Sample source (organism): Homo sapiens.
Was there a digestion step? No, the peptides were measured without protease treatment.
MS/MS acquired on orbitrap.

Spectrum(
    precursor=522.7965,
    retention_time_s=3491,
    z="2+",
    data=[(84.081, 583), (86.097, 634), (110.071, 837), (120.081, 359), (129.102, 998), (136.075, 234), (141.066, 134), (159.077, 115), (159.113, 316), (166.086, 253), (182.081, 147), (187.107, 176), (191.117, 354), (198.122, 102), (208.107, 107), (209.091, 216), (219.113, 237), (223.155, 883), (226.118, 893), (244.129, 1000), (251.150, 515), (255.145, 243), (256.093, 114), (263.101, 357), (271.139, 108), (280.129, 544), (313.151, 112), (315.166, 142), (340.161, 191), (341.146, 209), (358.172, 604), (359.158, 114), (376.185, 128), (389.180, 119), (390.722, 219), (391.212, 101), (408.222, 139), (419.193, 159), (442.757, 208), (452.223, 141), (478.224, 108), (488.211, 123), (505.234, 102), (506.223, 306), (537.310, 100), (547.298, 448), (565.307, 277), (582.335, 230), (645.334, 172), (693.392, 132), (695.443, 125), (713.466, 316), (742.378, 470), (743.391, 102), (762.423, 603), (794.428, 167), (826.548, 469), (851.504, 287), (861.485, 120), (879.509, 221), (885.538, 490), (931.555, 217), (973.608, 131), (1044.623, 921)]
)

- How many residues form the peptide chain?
  Residues: 9.

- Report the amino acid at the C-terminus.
  F = phenylalanine.

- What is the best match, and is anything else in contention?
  {"HINSIKSVF": "99%"}

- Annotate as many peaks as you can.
  84.08 immonium K-NH3
86.10 immonium L/I
110.07 immonium H
120.08 immonium F
166.09 y(1)
223.16 a(2)
251.15 b(2)
315.17 internal INS
390.72 b(7)^2+
452.22 b(4)
537.31 a(5)
547.30 b(5)-H2O
565.31 b(5)
693.39 b(6)
762.42 b(7)-H2O
794.43 y(7)
851.50 a(8)
861.49 b(8)-H2O
879.51 b(8)

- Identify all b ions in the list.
  b2, b4, b5, b6, b7 and b8.

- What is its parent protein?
  Synaptosomal-associated protein 29 (SNAP29, O95721), residues 108 to 116.